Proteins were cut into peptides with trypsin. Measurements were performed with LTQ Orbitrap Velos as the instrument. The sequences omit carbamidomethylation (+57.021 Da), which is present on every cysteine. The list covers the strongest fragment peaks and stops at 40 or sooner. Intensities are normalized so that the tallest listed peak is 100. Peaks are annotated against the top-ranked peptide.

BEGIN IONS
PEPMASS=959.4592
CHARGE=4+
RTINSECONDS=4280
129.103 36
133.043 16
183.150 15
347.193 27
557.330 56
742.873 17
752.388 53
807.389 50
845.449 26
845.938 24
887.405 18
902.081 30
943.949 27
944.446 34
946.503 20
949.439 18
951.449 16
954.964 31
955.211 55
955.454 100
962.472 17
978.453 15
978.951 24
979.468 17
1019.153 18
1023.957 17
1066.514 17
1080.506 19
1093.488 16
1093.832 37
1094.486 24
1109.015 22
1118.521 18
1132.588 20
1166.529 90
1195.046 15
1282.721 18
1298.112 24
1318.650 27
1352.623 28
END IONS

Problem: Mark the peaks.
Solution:
129.103,y1-H2O
133.043,Imm-C(cam)
347.193,y3
557.330,y5
742.873,b12++
752.388,y13++
807.389,b13++
845.449,y7
887.405,b14++
943.949,b15++
944.446,b15++ M+1
946.503,y8
954.964,precursor-H2O++++
955.211,precursor-NH3++++
955.454,precursor-NH3++++ M+1
1023.957,b16++
1080.506,b17++
1093.488,b27+++
1093.832,b27+++ M+1
1109.015,b18++
1132.588,y9
1166.529,b19++
1195.046,b20++
1298.112,y22++
1318.650,y11

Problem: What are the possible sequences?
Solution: WRRPHETGGYMLECLCLGN(+0.98)GKGEWTCKPIAEK - 95%

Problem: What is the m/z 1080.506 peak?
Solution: You are looking at b17++ at m/z 1080.506, which corresponds to the first 17 residues (WRRPHETGGYMLECLCL), charge 2+.